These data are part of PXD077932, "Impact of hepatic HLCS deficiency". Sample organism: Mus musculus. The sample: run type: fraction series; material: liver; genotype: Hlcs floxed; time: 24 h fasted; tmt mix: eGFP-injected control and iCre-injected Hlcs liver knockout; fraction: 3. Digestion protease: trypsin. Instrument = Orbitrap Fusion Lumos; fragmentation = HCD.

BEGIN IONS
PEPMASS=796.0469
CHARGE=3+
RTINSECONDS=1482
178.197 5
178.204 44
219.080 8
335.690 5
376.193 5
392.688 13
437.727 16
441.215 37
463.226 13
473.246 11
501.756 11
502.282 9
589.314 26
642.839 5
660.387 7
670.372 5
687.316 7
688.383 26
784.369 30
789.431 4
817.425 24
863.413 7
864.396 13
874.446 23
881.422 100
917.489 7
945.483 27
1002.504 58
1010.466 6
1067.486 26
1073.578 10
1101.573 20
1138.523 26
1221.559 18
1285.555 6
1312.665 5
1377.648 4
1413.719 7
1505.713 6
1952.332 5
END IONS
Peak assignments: [(376.19, "y4"), (463.23, "y5"), (687.32, "y7"), (784.37, "y8"), (392.69, "y8(2+)"), (881.42, "y9"), (441.22, "y9(2+)"), (1010.47, "y10"), (1067.49, "y11"), (1138.52, "y12"), (1285.56, "y13"), (502.28, "b3"), (589.31, "b4"), (688.38, "b5"), (817.43, "b6"), (874.45, "b7"), (945.48, "b8"), (1002.50, "b9"), (1101.57, "b10"), (1505.71, "b14"), (863.41, "y9-H2O"), (864.40, "y9-NH3"), (1221.56, "y13-CH4SO"), (1377.65, "y15-CH4SO"), (670.37, "b5-H2O"), (1312.67, "b13-CH4SO"), (660.39, "a5"), (789.43, "a6"), (917.49, "a8"), (1073.58, "a10"), (219.08, "int. M[Oxidation]A")]
Top hit: [TMT6plex]-GSQSVEGAGVM[Oxidation]AGEPPSHSSGGR
Match confidence: high
Error: +0.3 ppm; Share of listed intensity explained: 84%; Backbone bonds with an ion: 16 of 22; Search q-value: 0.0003; Neutral mass: 2385.119 Da; Residues the ladder does not order: G1-Q3, S17-H18, S20-R23